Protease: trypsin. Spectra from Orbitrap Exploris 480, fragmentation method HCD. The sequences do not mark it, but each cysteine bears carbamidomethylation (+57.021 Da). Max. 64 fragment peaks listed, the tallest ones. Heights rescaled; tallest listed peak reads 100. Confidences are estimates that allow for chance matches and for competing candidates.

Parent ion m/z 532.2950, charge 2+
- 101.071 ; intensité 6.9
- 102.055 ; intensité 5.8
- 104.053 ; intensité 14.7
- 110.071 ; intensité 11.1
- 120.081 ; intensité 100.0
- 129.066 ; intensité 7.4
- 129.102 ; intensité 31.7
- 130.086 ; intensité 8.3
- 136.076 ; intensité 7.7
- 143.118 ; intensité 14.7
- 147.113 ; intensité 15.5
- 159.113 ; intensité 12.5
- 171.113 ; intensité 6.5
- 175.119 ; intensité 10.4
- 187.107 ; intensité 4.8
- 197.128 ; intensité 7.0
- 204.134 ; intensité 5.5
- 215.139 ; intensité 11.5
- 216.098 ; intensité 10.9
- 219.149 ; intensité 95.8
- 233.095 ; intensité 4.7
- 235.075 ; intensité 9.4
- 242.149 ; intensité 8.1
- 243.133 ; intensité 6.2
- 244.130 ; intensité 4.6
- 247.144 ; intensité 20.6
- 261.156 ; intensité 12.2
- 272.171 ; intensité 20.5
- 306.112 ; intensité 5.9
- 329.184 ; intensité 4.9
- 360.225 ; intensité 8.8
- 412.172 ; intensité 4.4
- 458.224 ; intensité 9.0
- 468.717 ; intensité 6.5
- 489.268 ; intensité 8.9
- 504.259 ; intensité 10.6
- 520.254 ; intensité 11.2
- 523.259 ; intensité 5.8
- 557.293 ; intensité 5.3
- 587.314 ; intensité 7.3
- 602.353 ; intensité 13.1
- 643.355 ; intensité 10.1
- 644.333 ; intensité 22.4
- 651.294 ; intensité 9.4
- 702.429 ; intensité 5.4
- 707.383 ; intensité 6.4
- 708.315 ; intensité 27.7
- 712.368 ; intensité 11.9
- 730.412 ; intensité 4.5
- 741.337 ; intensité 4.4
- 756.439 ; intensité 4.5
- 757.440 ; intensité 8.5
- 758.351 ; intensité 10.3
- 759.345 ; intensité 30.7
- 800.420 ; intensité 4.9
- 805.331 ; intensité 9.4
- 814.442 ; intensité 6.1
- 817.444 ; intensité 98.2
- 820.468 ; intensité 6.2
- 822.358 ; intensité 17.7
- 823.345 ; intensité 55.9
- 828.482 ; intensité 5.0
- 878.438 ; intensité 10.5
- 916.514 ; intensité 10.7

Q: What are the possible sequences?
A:
1. FVSQLEVNK: confident, 99%

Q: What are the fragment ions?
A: imm F = 120.081, y7 = 817.444, a2 = 219.149, y1-H2O = 129.102, b2 = 247.144, y1 = 147.113, y5 = 602.353, internal-VS-CO = 159.113, y2 = 261.156, internal-LE-CO = 215.139, internal-SQ = 216.098, y8 = 916.514, internal-SQLE = 458.224, y4 = 489.268, y3 = 360.225, y1-NH3 = 130.086, imm Q = 101.071, internal-LE = 243.133, imm E = 102.055, y7-NH3 = 800.420, internal-SQL = 329.184, internal-VS = 187.107, y2-NH3 = 244.130, y6 = 730.412
Likely co-fragmented peptide: AGLNGMTM(+15.99)PR, 2+, precursor 532.25. Ions: b2 = 129.066, y1 = 175.119, b3 = 242.149, y2 = 272.171, y4 = 520.254, y5 = 651.294, y6 = 708.315, y7 = 822.358